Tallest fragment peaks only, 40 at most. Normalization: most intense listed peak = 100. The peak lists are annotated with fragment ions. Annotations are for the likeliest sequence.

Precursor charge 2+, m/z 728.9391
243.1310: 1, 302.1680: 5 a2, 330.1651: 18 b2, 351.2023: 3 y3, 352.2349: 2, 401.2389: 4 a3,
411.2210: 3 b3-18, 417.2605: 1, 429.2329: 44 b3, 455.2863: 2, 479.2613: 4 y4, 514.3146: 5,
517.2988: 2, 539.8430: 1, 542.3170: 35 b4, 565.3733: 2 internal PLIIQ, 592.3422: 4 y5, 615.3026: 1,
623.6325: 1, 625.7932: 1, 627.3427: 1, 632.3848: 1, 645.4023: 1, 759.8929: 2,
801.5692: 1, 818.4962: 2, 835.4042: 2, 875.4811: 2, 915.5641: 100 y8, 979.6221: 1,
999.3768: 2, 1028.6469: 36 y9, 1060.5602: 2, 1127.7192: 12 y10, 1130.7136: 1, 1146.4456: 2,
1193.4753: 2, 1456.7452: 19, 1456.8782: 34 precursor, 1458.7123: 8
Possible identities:
1. DK[+86.0368]VIPLIIQGFK - 90%
Mods: hydroxyisobutyrylation on K2; Formula: C70H117N15O18; Bonds covered: 6 of 11; Organism: Mus musculus; Measured neutral mass: 1455.864 Da; Order not fixed by the main ion series: D1-K2, P5-I7, G10-K12

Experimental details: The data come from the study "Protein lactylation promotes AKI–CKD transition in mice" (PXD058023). The sample analysed here came from Mus musculus. Protease used: trypsin. The mass spectrometer used for acquisition was timsTOF Pro. Processing: isotope clusters collapsed and converted to charge 1; other peaks left as measured.